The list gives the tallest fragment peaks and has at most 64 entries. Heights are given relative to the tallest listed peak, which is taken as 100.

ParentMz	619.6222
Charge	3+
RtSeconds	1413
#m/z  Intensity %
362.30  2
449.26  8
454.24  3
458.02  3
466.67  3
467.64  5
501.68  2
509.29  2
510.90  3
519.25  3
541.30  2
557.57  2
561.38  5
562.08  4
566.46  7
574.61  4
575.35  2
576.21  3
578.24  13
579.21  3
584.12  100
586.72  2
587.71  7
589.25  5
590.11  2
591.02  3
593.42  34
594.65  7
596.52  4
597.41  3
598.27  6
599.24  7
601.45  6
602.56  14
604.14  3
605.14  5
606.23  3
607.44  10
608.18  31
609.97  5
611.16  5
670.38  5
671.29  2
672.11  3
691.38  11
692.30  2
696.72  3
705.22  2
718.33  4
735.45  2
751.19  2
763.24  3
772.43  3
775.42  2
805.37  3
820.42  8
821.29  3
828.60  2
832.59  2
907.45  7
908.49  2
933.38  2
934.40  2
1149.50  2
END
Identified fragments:
y3	362.30
y8(2+)	454.24
b8(2+)	519.25
y5	578.24
y5 isotope	579.21
b9(2+)	584.12
b4-17	589.25
b4-17 isotope	590.11
y6	691.38
y6 isotope	692.30
b5-17	718.33
b5	735.45
y13(2+)	772.43
b6-17	805.37
y7	820.42
y7 isotope	821.29
y8	907.45
y8 isotope	908.49
Peptide matches:
1. QK[Carbamidomethyl]YEESQSELESSQK	less likely, 35%
2. [Carbamidomethyl]-QKYEESQSELESSQK	less likely, 25%
3. QKYE[Carbamidomethyl]ESQSELESSQK	less likely, 10%
4. anything else	less likely, 30%
The doubt is over which residue is modified.

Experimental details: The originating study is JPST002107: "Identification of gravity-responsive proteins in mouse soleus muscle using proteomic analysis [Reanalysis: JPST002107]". Sample: Mus musculus. Experimental condition: strain: C57BL/6J; material: soleus muscle; treatment: hindlimb unloading. Protease for the digest: trypsin. Which instrument? LTQ Orbitrap Elite. Low-resolution MS/MS; allow 0.5 m/z on fragment masses.